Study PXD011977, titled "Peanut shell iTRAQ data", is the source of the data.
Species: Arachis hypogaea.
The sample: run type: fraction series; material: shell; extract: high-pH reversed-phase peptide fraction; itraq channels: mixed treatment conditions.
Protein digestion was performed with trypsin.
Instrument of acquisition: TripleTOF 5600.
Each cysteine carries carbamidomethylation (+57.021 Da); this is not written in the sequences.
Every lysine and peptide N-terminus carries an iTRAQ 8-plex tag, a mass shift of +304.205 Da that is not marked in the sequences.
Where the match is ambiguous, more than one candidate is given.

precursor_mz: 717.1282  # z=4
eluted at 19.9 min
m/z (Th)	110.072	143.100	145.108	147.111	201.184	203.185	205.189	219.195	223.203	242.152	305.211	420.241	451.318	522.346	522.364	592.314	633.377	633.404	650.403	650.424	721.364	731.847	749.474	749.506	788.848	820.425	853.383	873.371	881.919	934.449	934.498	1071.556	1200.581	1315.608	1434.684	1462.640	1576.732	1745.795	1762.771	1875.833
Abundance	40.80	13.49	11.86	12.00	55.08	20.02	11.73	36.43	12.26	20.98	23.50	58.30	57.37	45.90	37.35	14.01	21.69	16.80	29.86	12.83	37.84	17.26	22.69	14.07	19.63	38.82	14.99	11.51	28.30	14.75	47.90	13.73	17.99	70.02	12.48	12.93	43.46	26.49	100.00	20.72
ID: DATEVNHEDFNEGIIQVQAK
How sure: 99%
Also possible: none in contention
Mods: only the fixed ones; Formula: C110[13C]14H197N33[15N]2O42; Error: +2.5 ppm; Share of listed intensity explained: 63%; Bond coverage: 16 of 19; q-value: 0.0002; Order not shown by the fragments: A2-T3, N6-H7, I15-Q16
Fragment ions:
ion	m/z
y1	451.318
y2	522.364
y3	650.424
y4	749.474
b1	420.241
b3	592.314
b4	721.364
b5	820.425
b7	1071.556
b8	1200.581
b9	1315.608
b10++	731.847
b11	1576.732
b11++	788.848
b12++	853.383
b13	1762.771
b14	1875.833
y3-NH3	633.377
b13-NH3++	873.371
internal IQ	242.152
immonium H	110.072
cleaved tag	305.211